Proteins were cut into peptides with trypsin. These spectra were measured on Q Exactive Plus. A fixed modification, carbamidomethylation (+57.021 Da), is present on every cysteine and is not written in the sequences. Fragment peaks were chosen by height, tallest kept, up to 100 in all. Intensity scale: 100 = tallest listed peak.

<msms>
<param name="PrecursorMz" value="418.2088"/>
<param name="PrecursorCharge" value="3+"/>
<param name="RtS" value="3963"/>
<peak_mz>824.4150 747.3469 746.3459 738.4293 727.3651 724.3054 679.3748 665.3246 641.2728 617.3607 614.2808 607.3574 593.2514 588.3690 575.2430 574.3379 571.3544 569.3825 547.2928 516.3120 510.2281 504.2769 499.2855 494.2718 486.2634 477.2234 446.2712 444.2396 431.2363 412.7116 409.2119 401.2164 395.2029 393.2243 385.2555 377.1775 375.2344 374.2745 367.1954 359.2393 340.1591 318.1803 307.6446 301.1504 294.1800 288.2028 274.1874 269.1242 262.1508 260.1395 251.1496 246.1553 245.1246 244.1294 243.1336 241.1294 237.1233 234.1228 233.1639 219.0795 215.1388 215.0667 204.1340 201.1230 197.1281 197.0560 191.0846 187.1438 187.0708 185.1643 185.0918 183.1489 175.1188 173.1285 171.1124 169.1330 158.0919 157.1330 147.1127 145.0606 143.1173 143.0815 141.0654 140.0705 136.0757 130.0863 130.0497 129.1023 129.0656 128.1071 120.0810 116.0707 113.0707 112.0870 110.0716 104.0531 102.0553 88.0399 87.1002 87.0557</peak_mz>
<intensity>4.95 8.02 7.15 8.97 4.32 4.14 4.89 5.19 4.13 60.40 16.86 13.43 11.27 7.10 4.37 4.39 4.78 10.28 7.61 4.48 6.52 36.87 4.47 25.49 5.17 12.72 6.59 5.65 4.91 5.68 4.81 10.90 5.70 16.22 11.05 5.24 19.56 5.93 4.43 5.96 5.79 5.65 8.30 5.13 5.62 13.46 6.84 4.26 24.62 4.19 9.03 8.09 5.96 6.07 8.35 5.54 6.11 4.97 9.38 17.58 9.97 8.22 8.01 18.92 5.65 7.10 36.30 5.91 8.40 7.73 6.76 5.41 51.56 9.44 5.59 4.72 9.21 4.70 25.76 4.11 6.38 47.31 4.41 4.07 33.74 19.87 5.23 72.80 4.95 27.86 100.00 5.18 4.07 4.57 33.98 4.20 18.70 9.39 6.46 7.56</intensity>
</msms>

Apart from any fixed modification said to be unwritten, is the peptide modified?
No, none to report.

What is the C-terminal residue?
Arginine (R)

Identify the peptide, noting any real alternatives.
KDFVGLDTDSR
How sure: 95%

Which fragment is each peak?
m/z 88.0399: immonium D
m/z 112.0870: immonium R-NH3
m/z 120.0810: immonium F
m/z 158.0919: y1-NH3
m/z 175.1188: y1
m/z 237.1233: b4-NH3++
m/z 244.1294: b2
m/z 245.1246: y2-NH3
m/z 262.1508: y2
m/z 377.1775: y3
m/z 547.2928: b5
m/z 575.2430: y5-H2O
m/z 593.2514: y5

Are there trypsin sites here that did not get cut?
Cleavage did not occur after K1; the total is 1.

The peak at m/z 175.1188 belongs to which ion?
The identity of the m/z 175.1188 peak is y1: the last residue (R), charge 1+.